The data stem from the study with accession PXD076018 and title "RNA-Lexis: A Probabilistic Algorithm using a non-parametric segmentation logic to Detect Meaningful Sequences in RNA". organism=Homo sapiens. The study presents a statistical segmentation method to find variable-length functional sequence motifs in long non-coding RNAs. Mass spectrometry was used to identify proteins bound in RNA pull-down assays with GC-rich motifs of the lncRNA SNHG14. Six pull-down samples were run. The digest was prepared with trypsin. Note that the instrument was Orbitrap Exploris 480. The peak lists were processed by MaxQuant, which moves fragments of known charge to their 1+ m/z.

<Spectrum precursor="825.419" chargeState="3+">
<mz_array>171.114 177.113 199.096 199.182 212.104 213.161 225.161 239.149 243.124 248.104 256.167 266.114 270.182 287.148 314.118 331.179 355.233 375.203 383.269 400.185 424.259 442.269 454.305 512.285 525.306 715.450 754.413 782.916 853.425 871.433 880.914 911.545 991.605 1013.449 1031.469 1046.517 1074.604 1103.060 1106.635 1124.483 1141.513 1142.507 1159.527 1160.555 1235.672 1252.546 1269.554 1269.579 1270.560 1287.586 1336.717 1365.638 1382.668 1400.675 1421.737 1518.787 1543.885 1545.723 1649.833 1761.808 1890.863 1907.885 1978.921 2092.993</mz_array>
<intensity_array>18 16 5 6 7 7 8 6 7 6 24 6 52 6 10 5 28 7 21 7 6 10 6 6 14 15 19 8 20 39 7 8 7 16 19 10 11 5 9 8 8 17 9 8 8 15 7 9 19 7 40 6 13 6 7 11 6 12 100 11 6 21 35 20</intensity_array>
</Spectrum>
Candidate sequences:
1) GLVLIAFS[Dehydrated]QYLQQC[Carbamidomethyl]PFDEHVK - likely
Annotated peaks:
512.285	y4
871.433	y7
1031.469	y8
1159.527	y9
1287.586	y10
1400.675	y11
880.914	y14 2+
1907.885	y15
1978.921	y16
1046.517	y17 2+
1103.060	y18 2+
171.114	b2
270.182	b3
383.269	b4
911.545	b9
1074.604	b10
853.425	y7-H2O
1013.449	y8-H2O
1141.513	y9-H2O
1142.507	y9-NH3
1269.579	y10-H2O
1270.560	y10-NH3
1382.668	y11-H2O
1545.723	y12-H2O
1890.863	y15-NH3
213.161	internal LV